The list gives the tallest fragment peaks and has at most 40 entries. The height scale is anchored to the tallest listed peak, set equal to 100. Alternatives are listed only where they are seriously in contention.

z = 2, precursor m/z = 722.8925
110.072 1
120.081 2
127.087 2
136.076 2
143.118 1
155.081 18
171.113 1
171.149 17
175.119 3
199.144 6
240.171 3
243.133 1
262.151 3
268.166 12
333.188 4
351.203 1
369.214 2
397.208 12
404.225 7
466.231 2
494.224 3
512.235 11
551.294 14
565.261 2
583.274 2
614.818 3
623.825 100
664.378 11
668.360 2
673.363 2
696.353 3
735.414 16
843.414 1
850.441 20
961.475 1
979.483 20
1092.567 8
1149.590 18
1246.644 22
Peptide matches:
- VVPGLEDALFAASR [0.99]
Monoisotopic mass: 1443.7722 Da; Error: -1.2 ppm; Bonds covered: 13 of 13
Ion assignments:
110.072 1 unknown
120.081 2 F immonium
127.087 2 internal PG-CO
136.076 2 unknown
143.118 1 internal GL-CO
155.081 18 internal PG
171.113 1 internal GL
171.149 17 a2
175.119 3 y1
199.144 6 b2
240.171 3 unknown
243.133 1 internal LE
262.151 3 y2
268.166 12 internal PGL
333.188 4 y3
351.203 1 unknown
369.214 2 unknown
397.208 12 internal PGLE
404.225 7 y4
466.231 2 unknown
494.224 3 unknown
512.235 11 internal PGLED
551.294 14 y5
565.261 2 unknown
583.274 2 internal PGLEDA
614.818 3 y12-H2O 2+
623.825 100 y12 2+
664.378 11 y6
668.360 2 unknown
673.363 2 y13 2+
696.353 3 unknown
735.414 16 y7
843.414 1 unknown
850.441 20 y8
961.475 1 y9-H2O
979.483 20 y9
1092.567 8 y10
1149.590 18 y11
1246.644 22 y12

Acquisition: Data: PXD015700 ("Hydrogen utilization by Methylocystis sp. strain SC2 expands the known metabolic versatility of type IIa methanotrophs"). Species of origin: Methylocystis hydrogenophila. The proteins underwent trypsin digestion. The spectra were recorded on Q Exactive.